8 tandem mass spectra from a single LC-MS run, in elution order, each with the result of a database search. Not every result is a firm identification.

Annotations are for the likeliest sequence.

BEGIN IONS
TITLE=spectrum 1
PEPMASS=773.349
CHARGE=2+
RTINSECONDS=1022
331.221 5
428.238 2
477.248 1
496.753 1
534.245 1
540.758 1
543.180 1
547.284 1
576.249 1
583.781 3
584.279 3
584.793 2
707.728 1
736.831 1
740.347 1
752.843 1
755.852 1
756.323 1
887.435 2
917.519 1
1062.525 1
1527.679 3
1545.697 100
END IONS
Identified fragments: [(331.221, "y2"), (428.238, "y3-H2O"), (496.753, "y8^2"), (547.284, "y4"), (583.781, "y10^2"), (584.279, "y10^2+i"), (887.435, "y7-H2O"), (1545.697, "p")]
Peptide: TYDSSSPNFTN(+0.98)RR - low, 50% or TYDSSSPN(+0.98)FTNRR - very low, 20%
The peaks do not settle the modification site.

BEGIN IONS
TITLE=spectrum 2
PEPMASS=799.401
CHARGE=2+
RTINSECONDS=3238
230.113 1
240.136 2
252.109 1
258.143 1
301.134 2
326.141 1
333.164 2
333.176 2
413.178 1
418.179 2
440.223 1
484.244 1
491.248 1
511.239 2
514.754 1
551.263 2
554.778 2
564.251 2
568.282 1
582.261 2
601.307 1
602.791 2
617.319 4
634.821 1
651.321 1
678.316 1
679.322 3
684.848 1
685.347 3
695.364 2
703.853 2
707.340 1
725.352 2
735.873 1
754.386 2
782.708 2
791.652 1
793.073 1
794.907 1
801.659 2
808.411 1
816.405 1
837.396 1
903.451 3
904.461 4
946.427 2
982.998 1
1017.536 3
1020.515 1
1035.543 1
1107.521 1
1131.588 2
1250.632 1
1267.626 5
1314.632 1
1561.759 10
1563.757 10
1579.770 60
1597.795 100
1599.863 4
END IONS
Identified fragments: [(230.113, "b2"), (258.143, "y2-H2O"), (333.176, "y3"), (511.239, "b10-NH3^2"), (564.251, "b5-H2O"), (582.261, "b5"), (617.319, "y6"), (678.316, "b6-NH3"), (684.848, "y13^2"), (903.451, "y9"), (904.461, "y9+i"), (1267.626, "y12"), (1597.795, "p")]
Peptide: QTTHNLSAQGNLGEK - high, 90%

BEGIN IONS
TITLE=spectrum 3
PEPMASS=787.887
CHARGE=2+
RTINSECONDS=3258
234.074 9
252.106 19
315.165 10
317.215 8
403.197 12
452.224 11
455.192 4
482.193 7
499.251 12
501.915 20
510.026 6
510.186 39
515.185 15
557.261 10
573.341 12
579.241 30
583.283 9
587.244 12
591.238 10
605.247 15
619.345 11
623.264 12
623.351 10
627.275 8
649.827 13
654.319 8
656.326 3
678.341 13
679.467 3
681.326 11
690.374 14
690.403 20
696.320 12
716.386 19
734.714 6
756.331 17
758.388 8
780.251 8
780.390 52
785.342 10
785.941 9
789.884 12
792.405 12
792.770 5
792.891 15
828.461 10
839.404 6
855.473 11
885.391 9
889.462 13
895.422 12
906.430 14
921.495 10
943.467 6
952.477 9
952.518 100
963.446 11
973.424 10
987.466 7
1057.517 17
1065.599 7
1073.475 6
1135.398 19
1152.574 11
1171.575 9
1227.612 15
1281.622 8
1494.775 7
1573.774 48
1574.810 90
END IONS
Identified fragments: [(315.165, "int. VASG"), (317.215, "y3"), (510.186, "b5"), (605.247, "b6-H2O"), (619.345, "y7"), (623.264, "b6"), (690.374, "y8"), (885.391, "b8"), (952.518, "y10"), (1065.599, "y11")]
Peptide: SSGN(+0.98)YIYVASGTGGLK - low, 55%

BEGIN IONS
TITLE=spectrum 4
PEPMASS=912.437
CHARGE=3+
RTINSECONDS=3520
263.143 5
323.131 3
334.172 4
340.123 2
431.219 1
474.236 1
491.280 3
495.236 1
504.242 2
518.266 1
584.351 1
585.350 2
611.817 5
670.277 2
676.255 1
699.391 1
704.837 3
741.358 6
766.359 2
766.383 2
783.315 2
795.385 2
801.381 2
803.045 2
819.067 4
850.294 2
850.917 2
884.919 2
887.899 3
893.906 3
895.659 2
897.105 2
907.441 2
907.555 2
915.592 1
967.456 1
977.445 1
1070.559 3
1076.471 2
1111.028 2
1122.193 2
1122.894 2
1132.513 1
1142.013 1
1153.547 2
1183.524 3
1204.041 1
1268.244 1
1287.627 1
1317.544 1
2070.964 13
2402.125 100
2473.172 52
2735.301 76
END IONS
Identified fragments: [(263.143, "b2"), (334.172, "b3"), (518.266, "b5"), (584.351, "y5"), (611.817, "y11^2"), (699.391, "y6"), (704.837, "y13^2"), (766.383, "b7"), (801.381, "y23^3"), (884.919, "y17^2"), (967.456, "b9"), (1076.471, "b21^2"), (2070.964, "y20"), (2402.125, "y23"), (2473.172, "y24"), (2735.301, "p")]
Peptide: YVAPSFTSNATSTADATDHVDPAQLR - high, 90%

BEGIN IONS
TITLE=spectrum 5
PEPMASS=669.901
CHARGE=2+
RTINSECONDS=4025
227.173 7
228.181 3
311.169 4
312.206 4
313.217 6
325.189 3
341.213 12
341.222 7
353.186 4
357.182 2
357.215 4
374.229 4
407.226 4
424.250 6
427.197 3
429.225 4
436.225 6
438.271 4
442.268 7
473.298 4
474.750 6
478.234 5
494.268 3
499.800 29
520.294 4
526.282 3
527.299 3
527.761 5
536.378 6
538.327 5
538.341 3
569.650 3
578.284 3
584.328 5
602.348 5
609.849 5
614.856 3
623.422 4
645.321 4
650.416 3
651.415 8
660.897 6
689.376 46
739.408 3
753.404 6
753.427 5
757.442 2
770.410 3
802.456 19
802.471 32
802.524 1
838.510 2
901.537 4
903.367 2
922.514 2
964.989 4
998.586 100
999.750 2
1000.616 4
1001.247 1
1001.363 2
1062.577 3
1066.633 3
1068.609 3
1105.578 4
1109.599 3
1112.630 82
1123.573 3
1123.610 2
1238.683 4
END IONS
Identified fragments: [(227.173, "b2"), (311.169, "int. NPV"), (325.189, "int. LNP"), (341.222, "b3"), (357.215, "y3-NH3"), (438.271, "b4"), (442.268, "y8-H2O^2"), (499.800, "y9^2"), (602.348, "y5"), (650.416, "b6"), (660.897, "p-H2O^2"), (689.376, "y6"), (802.471, "y7"), (901.537, "y8"), (998.586, "y9"), (1112.630, "y10")]
Peptide: ILNPVLSEVQVK - very high, 99%

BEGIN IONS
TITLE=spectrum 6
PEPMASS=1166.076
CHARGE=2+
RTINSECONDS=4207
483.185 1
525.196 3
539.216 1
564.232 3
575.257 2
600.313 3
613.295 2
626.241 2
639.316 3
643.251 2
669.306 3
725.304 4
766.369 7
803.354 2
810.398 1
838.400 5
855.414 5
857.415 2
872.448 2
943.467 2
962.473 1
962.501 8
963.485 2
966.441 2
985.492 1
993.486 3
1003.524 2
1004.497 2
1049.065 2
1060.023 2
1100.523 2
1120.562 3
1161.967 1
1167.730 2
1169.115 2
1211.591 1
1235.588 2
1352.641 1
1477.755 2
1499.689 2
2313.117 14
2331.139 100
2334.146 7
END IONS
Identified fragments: [(483.185, "b5-NH3"), (613.295, "b6"), (725.304, "b7-NH3"), (766.369, "y6"), (838.400, "b8-NH3"), (855.414, "b8"), (962.501, "y8"), (966.441, "b9-NH3"), (993.486, "y18-H2O^2"), (1120.562, "y10"), (1211.591, "b11"), (1235.588, "y11"), (1352.641, "b13-NH3"), (2331.139, "p")]
Peptide: VNNN(+0.98)GIEIQLDGTPVQTENFK - low, 45% or VN(+0.98)NNGIEIQLDGTPVQTENFK - very low, 20% or VNN(+0.98)NGIEIQLDGTPVQTENFK - very low, 20%
The peaks do not settle the modification site.

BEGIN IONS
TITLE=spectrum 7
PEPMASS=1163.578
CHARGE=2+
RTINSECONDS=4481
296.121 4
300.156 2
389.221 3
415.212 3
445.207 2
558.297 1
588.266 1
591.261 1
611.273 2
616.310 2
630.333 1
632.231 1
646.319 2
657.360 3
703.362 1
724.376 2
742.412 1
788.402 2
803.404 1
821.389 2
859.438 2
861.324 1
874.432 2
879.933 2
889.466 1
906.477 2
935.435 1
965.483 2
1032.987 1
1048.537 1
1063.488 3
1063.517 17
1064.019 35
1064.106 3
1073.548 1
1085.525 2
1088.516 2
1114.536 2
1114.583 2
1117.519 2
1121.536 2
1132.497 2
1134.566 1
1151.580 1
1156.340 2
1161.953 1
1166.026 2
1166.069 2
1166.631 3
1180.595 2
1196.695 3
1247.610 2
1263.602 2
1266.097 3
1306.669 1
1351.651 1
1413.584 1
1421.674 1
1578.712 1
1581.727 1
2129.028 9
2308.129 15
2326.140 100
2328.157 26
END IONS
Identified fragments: [(389.221, "y3"), (558.297, "b5"), (965.483, "y8"), (1063.517, "y18^2"), (1064.019, "y18^2+i"), (1117.519, "b10-NH3"), (1134.566, "b10"), (1247.610, "b11"), (1306.669, "y11"), (1421.674, "y12"), (1581.727, "b14"), (2326.140, "p")]
Peptide: VTPPYSLFN(+0.98)NINYGDLQNQK - low, 40% or VTPPYSLFNN(+0.98)INYGDLQNQK - very low, 25%
The peaks do not settle the modification site.

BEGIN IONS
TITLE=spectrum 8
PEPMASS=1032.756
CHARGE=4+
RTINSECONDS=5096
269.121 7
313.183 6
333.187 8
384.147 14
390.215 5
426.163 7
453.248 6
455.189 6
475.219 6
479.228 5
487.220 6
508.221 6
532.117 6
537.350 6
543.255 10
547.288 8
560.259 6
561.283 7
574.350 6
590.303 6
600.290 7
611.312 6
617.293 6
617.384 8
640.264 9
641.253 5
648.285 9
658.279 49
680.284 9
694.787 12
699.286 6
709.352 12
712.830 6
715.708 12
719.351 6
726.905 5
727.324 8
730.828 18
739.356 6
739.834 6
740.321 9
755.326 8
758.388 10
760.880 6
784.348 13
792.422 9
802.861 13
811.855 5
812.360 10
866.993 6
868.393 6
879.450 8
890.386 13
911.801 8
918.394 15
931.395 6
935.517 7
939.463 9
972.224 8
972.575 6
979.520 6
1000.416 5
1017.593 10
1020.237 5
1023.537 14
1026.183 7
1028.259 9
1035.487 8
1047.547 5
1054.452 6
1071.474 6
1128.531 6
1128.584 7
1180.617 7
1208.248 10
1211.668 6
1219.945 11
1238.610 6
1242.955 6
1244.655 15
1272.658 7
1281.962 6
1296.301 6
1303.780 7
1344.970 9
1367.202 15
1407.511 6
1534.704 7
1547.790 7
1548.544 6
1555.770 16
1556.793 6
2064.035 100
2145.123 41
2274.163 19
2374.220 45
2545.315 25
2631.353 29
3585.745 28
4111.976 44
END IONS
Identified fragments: [(269.121, "b4-H2O"), (384.147, "b5-NH3"), (455.189, "b6-NH3"), (475.219, "int. DPYV"), (543.255, "b7"), (640.264, "b8-H2O"), (641.253, "b8-NH3"), (658.279, "b8"), (755.326, "b9"), (879.450, "y15^2"), (911.801, "y25^3"), (918.394, "b10"), (979.520, "y17^2"), (1028.259, "p-H2O^4"), (1128.584, "y20-H2O^2"), (1244.655, "y22^2"), (1367.202, "y25^2"), (1547.790, "y28-NH3^2"), (2274.163, "y20"), (2545.315, "y23"), (3585.745, "y32")]
Peptide: TGAGNAADPYVYNTTSGITQTSSIN(+0.98)SHDWFGALINLNKK - very low, 30% or TGAGNAADPYVYNTTSGITQTSSINSHDWFGALIN(+0.98)LNKK - very low, 25% or TGAGNAADPYVYNTTSGITQTSSINSHDWFGALINLN(+0.98)KK - very low, 20%
The peaks do not settle the modification site.

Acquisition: Origin (species): Flavobacterium johnsoniae. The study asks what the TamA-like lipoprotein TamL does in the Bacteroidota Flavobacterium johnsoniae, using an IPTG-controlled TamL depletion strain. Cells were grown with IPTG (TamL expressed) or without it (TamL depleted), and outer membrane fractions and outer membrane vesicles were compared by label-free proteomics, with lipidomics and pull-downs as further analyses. The sample: medium: CYE medium. Cleavage enzyme: trypsin. What were the spectra measured on? timsTOF Pro.